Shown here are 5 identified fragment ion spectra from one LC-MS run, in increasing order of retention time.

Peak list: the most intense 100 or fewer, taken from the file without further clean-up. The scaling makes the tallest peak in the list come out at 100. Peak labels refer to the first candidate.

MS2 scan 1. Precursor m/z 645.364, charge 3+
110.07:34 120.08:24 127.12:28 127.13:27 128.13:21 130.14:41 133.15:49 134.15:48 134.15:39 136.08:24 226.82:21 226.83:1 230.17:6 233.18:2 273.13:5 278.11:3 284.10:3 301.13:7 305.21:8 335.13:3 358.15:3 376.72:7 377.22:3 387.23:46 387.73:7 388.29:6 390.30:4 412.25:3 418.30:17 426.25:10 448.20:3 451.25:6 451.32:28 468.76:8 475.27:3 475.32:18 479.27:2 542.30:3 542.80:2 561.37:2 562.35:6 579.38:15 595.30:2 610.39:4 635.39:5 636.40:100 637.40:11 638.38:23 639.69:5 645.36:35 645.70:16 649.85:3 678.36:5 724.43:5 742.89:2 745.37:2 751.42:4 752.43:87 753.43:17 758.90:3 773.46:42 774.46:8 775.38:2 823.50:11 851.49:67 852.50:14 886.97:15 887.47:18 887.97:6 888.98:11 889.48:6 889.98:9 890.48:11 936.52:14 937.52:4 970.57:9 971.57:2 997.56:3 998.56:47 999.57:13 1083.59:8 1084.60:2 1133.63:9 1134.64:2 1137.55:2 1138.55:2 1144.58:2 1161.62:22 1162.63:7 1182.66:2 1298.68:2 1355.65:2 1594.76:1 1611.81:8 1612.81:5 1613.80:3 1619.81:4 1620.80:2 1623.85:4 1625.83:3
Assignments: y1+ at 451.32; y2+ at 579.38; y3+ at 636.40; y4+ at 773.46; y4++ at 387.23; y5+ at 936.52; y5++ at 468.76; y6+ at 1083.59; y6++ at 542.30; y7+ at 1182.66; y10++ at 758.90; b1+ at 418.30; b2+ at 475.32; b3+ at 638.38; b4+ at 752.43; b5+ at 851.49; b6+ at 998.56; b7+ at 1161.62; b8+ at 1298.68; b8++ at 649.85; b9++ at 678.36; y2-H2O+ at 561.37; y2-NH3+ at 562.35; a1+ at 390.30; a3+ at 610.39; a4+ at 724.43; a5+ at 823.50; a6+ at 970.57; a7+ at 1133.63; precursor-NH3+++ at 639.69; precursor+++ at 645.36; YH-CO internal at 273.13; YN internal at 278.11; YH internal at 301.13; GYN internal at 335.13; YHG internal at 358.15; FYH internal at 448.20; immonium H at 110.07; immonium F at 120.08; immonium Y at 136.08; intact tag at 305.21; reporter ion at 127.12; reporter ion at 127.13; reporter ion at 128.13; reporter ion at 130.14; reporter ion at 133.15; reporter ion at 134.15; reporter ion at 134.15; y4++ M+1 at 387.73; y6++ M+1 at 542.80; y3+ M+1 at 637.40; precursor+++ M+1 at 645.70; b4+ M+1 at 753.43; y4+ M+1 at 774.46; b5+ M+1 at 852.50; y5+ M+1 at 937.52; a6+ M+1 at 971.57; b6+ M+1 at 999.57; y6+ M+1 at 1084.60; a7+ M+1 at 1134.64; b7+ M+1 at 1162.63
Best hit: (+304.21)-LGYNVFYHGQK(+304.21) (confidence 0.99)
Modifications: a TMTpro tag on the N-terminus and a TMTpro tag on K11; Theoretical neutral mass: 1933.0707 Da; Share of listed intensity explained: 84%

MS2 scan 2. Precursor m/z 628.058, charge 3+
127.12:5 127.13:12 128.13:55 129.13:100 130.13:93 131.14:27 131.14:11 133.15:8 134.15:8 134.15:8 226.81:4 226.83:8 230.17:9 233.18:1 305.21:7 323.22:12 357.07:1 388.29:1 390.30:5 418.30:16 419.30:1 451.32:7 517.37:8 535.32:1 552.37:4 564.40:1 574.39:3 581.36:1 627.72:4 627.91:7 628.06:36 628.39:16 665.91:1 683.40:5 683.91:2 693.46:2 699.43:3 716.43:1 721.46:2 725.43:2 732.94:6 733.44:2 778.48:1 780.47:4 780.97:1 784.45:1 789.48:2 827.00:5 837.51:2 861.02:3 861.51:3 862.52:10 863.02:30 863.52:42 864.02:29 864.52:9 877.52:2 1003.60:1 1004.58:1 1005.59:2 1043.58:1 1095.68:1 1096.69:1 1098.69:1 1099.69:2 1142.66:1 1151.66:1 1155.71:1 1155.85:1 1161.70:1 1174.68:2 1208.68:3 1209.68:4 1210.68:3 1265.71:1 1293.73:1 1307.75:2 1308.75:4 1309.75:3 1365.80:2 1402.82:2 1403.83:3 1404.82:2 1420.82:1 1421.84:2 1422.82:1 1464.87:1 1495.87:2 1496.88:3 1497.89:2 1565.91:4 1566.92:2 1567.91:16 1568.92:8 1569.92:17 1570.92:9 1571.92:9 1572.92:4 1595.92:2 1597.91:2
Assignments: y1+ at 451.32; y2+ at 564.40; y7+ at 1151.66; y9+ at 1365.80; y9++ at 683.40; y10+ at 1464.87; y10++ at 732.94; b1+ at 418.30; b2+ at 517.37; b10++ at 716.43; a1+ at 390.30; precursor+++ at 628.06; intact tag at 305.21; reporter ion at 127.12; reporter ion at 127.13; reporter ion at 128.13; reporter ion at 129.13; reporter ion at 130.13; reporter ion at 131.14; reporter ion at 131.14; reporter ion at 133.15; reporter ion at 134.15; reporter ion at 134.15; b1+ M+1 at 419.30; precursor+++ M+1 at 628.39; y9++ M+1 at 683.91; y10++ M+1 at 733.44
Best hit: (+304.21)-LVITSRNTELK(+304.21) (confidence 0.98)
Modifications: a TMTpro tag on the N-terminus and a TMTpro tag on K11; Theoretical neutral mass: 1881.1544 Da; Share of listed intensity explained: 56%

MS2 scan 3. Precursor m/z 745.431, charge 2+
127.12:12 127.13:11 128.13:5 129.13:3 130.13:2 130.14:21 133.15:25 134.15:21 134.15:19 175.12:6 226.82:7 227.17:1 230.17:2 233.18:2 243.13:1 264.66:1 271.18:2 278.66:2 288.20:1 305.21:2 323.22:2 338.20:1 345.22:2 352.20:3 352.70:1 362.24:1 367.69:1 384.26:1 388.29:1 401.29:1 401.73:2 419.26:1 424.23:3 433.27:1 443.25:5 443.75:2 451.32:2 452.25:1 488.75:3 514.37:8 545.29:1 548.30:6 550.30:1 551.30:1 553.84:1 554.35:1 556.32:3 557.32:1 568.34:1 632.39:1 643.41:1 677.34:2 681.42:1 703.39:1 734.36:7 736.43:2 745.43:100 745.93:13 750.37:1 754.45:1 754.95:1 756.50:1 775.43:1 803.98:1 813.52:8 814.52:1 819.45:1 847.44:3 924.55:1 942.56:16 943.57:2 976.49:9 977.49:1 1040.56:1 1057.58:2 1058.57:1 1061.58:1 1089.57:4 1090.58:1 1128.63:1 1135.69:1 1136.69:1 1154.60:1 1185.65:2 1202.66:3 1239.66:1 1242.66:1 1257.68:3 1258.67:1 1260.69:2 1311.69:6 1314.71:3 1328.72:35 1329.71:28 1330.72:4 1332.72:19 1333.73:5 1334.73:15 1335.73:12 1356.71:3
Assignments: y1+ at 175.12; y2+ at 288.20; y3+ at 401.29; y4+ at 514.37; y5+ at 643.41; y6+ at 756.50; y7+ at 813.52; y8+ at 942.56; y9+ at 1057.58; y10+ at 1128.63; b1+ at 362.24; b2+ at 433.27; b3+ at 548.30; b4+ at 677.34; b5+ at 734.36; b6+ at 847.44; b7+ at 976.49; b8+ at 1089.57; b9+ at 1202.66; y2-NH3+ at 271.18; y3-NH3+ at 384.26; y8-H2O+ at 924.55; y9-NH3+ at 1040.56; a6+ at 819.45; a8+ at 1061.58; precursor-H2O++ at 736.43; precursor++ at 745.43; intact tag at 305.21; reporter ion at 127.12; reporter ion at 127.13; reporter ion at 128.13; reporter ion at 129.13; reporter ion at 130.13; reporter ion at 130.14; reporter ion at 133.15; reporter ion at 134.15; reporter ion at 134.15; precursor++ M+1 at 745.93; y7+ M+1 at 814.52; y8+ M+1 at 943.57; b7+ M+1 at 977.49; b8+ M+1 at 1090.58
Best hit: (+304.21)-GADEGIELLIR (confidence 0.99)
Modifications: a TMTpro tag on the N-terminus; Theoretical neutral mass: 1488.8472 Da; Share of listed intensity explained: 62%

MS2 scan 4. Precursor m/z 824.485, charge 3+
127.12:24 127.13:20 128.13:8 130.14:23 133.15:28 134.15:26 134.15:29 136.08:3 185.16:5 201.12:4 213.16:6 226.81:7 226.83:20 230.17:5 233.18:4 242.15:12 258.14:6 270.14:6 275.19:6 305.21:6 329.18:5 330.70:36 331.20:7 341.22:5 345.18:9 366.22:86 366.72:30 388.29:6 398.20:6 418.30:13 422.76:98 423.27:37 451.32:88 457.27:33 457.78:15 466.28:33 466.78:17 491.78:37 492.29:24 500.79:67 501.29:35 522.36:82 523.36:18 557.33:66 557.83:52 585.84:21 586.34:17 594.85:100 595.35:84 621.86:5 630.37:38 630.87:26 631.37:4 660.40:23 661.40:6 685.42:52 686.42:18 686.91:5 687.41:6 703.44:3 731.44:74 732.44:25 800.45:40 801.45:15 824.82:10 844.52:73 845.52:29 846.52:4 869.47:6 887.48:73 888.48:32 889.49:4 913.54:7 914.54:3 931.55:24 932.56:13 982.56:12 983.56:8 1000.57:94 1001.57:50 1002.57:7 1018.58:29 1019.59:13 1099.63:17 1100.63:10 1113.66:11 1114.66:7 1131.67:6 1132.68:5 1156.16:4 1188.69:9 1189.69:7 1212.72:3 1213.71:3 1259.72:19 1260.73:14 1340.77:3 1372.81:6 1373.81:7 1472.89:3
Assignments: y1+ at 451.32; y2+ at 522.36; y3+ at 685.42; y4+ at 800.45; y5+ at 887.48; y6+ at 1000.57; y7+ at 1099.63; y8+ at 1212.72; y10+ at 1340.77; b1+ at 418.30; b3+ at 660.40; b4+ at 731.44; b5+ at 844.52; b6+ at 931.55; b7+ at 1018.58; b8+ at 1131.67; b9+ at 1188.69; b10+ at 1259.72; b11+ at 1372.81; y5-H2O+ at 869.47; y6-H2O+ at 982.56; y6-H2O++ at 491.78; b6-H2O+ at 913.54; b8-H2O+ at 1113.66; a4+ at 703.44; LV-CO internal at 185.16; LS internal at 201.12; LV internal at 213.16; IGA internal at 242.15; SIG internal at 258.14; SIGA internal at 329.18; GALV internal at 341.22; SSIG internal at 345.18; immonium Y at 136.08; intact tag at 305.21; reporter ion at 127.12; reporter ion at 127.13; reporter ion at 128.13; reporter ion at 130.14; reporter ion at 133.15; reporter ion at 134.15; reporter ion at 134.15; y6-H2O++ M+1 at 492.29; y2+ M+1 at 523.36; b3+ M+1 at 661.40; y3+ M+1 at 686.42; b4+ M+1 at 732.44; y4+ M+1 at 801.45; b5+ M+1 at 845.52; b5+ M+2 at 846.52; y5+ M+1 at 888.48; y5+ M+2 at 889.49; b6-H2O+ M+1 at 914.54; b6+ M+1 at 932.56; y6-H2O+ M+1 at 983.56; y6+ M+1 at 1001.57; y6+ M+2 at 1002.57; b7+ M+1 at 1019.59; y7+ M+1 at 1100.63; b8-H2O+ M+1 at 1114.66; b8+ M+1 at 1132.68; b9+ M+1 at 1189.69; y8+ M+1 at 1213.71; b10+ M+1 at 1260.73; b11+ M+1 at 1373.81
Best hit: (+304.21)-INQALSSIGALVLSDYAK(+304.21) (confidence 0.99)
Modifications: a TMTpro tag on the N-terminus and a TMTpro tag on K18; Theoretical neutral mass: 2470.4292 Da; Share of listed intensity explained: 58%

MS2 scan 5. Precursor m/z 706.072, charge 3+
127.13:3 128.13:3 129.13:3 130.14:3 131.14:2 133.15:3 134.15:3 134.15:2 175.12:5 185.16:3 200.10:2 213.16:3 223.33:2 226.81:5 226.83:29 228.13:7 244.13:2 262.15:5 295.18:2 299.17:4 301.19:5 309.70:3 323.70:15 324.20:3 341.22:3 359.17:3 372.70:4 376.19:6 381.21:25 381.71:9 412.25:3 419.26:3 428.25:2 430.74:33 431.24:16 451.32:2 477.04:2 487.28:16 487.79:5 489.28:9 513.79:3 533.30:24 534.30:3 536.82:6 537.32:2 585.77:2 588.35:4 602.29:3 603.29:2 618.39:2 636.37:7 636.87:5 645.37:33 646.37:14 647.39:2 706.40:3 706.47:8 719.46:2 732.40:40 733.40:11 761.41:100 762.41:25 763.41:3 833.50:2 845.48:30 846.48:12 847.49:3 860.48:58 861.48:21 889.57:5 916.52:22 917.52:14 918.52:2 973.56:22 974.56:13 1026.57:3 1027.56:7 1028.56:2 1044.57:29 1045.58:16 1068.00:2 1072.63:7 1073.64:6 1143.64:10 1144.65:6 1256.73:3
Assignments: y1+ at 175.12; y2+ at 262.15; y3+ at 376.19; y4+ at 489.28; y5+ at 588.35; y6+ at 645.37; y7+ at 732.40; y8+ at 845.48; y9+ at 916.52; y10+ at 1044.57; y11+ at 1143.64; y12+ at 1256.73; b2+ at 419.26; b3+ at 533.30; b5+ at 761.41; b6+ at 860.48; b7+ at 973.56; b8+ at 1072.63; y3-NH3+ at 359.17; y10-H2O+ at 1026.57; y10-NH3+ at 1027.56; y10-H2O++ at 513.79; VL-CO internal at 185.16; QA internal at 200.10; VL internal at 213.16; NI internal at 228.13; SGV internal at 244.13; VQA internal at 299.17; LVQ internal at 341.22; LVQA internal at 412.25; reporter ion at 127.13; reporter ion at 128.13; reporter ion at 129.13; reporter ion at 130.14; reporter ion at 131.14; reporter ion at 133.15; reporter ion at 134.15; reporter ion at 134.15; b3+ M+1 at 534.30; y6+ M+1 at 646.37; y7+ M+1 at 733.40; b5+ M+1 at 762.41; y8+ M+1 at 846.48; y8+ M+2 at 847.49; b6+ M+1 at 861.48; y9+ M+1 at 917.52; y9+ M+2 at 918.52; b7+ M+1 at 974.56; y10-NH3+ M+1 at 1028.56; y10+ M+1 at 1045.58; b8+ M+1 at 1073.64; y11+ M+1 at 1144.65
Best hit: (+304.21)-GGNIDVLVQALSGVLNSR (confidence 0.99)
Modifications: a TMTpro tag on the N-terminus; Theoretical neutral mass: 2115.1973 Da; Share of listed intensity explained: 73%

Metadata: Digestion protease: trypsin. Measurements were performed with Orbitrap Fusion Lumos as the instrument.